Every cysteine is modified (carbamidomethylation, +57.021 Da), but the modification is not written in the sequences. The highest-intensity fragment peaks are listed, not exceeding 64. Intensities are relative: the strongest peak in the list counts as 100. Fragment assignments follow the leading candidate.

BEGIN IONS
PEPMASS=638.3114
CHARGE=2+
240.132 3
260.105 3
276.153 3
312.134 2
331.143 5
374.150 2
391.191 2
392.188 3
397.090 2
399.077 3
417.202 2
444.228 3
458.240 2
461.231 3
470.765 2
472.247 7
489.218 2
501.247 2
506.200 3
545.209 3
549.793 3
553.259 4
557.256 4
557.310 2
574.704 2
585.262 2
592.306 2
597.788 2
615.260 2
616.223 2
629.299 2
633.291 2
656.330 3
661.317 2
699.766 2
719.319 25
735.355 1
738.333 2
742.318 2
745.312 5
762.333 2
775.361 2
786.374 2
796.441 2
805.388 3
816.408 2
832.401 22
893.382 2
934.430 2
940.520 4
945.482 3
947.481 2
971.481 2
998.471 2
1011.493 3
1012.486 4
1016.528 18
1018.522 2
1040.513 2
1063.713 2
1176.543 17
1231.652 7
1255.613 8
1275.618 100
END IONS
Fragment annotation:
mz,ion
472.247,y4
719.319,y6 +SC
832.401,y7 +L
945.482,y8 +L
1016.528,y9 +A
1176.543,y10 +C
260.105,b2 +VC
331.143,b3 +A
444.228,b4 +L
557.310,b5 +L
615.260,y5-17
786.374,b7-18
629.299,parent-18^2
1275.618,parent
458.240,internal CALL
Ranked matches:
1) VCALLSCTSHK 99%
Molecular formula: C52H90N16O17S2 | Precursor mass error: -2.3 ppm | Matched intensity: 63% | Bonds covered: 6 of 10 | Protein match: Aldo-keto reductase family 1 member B1 (AKR1B1, P15121) | Location: 298-308 | Species: Homo sapiens

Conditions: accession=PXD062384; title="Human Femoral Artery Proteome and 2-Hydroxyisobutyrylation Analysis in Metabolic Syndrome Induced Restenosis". Species: Homo sapiens. Peptides were produced with trypsin as the protease. Acquired on timsTOF Pro. Fragment m/z values are singly charged equivalents where a charge could be assigned, and as recorded otherwise.